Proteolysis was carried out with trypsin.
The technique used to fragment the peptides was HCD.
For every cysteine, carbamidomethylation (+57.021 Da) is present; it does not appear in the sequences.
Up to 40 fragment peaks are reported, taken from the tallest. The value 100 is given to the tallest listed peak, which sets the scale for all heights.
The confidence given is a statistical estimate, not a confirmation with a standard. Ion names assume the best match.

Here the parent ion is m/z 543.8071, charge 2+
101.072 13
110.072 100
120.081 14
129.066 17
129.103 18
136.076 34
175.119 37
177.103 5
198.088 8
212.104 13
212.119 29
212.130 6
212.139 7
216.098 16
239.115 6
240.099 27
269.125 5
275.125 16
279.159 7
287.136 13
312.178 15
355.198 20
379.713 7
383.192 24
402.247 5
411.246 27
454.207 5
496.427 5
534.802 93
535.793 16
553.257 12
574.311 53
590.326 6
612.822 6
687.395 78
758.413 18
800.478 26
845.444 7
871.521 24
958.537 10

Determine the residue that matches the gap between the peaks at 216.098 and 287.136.
With a residue mass of 71.037, alanine (A) matches the gap of 71.038.

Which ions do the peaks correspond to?
175.119 = y(1) +R | 312.178 = y(2) +H | 411.246 = y(3) +V | 574.311 = y(4) +Y | 687.395 = y(5) +L | 800.478 = y(6) +I | 871.521 = y(7) +A | 216.098 = b(2) +QS | 287.136 = b(3) +A | 198.088 = b(2)-H2O | 269.125 = b(3)-H2O | 383.192 = b(4)-NH3 | 758.413 = b(7)-NH3 | 101.072 = a(1) | 534.802 = p-H2O++ | 110.072 = Imm-H | 136.076 = Imm-Y

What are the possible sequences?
{"QSAILYVHR": "99%"}

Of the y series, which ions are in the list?
y1, y2, y3, y4, y5, y6 and y7.

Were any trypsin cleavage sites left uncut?
The peptide contains none.

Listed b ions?
b2 and b3.